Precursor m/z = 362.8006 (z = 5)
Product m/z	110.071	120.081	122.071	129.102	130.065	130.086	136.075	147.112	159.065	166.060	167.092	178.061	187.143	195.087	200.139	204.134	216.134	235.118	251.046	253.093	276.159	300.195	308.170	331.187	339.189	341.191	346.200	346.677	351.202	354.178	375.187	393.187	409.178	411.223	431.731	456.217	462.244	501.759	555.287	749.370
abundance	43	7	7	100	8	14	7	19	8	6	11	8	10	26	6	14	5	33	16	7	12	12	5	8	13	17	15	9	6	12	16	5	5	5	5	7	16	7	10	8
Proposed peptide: SK(+14.02)PHLNVGTIGHVDHGK - tentative
Measured neutral mass: 1808.967 Da
Fragment annotation:
Imm-H 110.071
y1-H2O 129.102
y1-NH3 130.086
y1 147.112
y2 204.134
internal-IGH 308.170
y3 341.191
b6++ 346.200
y6++ 346.677
y7++ 375.187
y8++ 431.731
y4 456.217
internal-PHLN 462.244
y10-H2O++ 501.759
y5 555.287
y7 749.370

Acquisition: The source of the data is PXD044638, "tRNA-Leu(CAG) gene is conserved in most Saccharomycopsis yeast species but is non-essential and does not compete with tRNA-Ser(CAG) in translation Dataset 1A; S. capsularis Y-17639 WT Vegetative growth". Sample source (organism): Saccharomycopsis capsularis. Sample details: strain: NRRL Y-17639; genotype: wild type; material: cells; medium: YPD agar; time: vegetative growth, 3 days. Digested with trypsin. MS instrument: Q Exactive | fragmentation: HCD.